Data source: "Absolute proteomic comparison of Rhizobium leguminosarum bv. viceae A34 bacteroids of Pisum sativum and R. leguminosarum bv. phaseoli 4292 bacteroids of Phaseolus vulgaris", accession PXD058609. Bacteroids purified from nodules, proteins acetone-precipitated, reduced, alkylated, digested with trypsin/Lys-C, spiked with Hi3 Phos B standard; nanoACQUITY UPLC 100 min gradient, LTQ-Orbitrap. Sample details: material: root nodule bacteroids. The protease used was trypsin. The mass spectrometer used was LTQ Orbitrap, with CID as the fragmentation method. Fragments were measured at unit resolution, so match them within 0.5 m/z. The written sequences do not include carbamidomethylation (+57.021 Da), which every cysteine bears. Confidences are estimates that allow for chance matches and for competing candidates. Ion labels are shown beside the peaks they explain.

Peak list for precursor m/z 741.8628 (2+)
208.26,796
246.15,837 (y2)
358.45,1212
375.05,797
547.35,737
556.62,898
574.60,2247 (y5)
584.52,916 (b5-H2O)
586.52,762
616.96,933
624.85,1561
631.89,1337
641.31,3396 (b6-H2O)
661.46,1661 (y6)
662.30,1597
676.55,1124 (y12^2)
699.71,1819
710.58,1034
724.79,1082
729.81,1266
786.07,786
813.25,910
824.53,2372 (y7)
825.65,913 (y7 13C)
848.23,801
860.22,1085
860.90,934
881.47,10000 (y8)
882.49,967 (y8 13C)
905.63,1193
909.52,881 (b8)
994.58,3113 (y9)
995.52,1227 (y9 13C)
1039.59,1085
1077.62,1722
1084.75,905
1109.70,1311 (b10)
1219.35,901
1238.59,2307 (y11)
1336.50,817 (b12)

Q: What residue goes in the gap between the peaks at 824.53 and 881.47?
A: That is a gap of 56.94, so it matches glycine (G) (residue mass 57.02).

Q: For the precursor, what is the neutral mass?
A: Result 1481.711 Da; calc: (m/z − 1.00728) × 2.

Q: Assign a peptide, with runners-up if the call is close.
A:
1. MLDELGYSEAQVK: very strong, 99%

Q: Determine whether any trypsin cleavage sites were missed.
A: Zero.

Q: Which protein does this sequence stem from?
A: Cytochrome c1 (fbcC, Q8KU04, Rhizobium leguminosarum), residues 93 to 105.

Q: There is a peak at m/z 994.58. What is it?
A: m/z: 994.58 | Ion: y9 | Description: the last 9 residues (LGYSEAQVK), charge 1+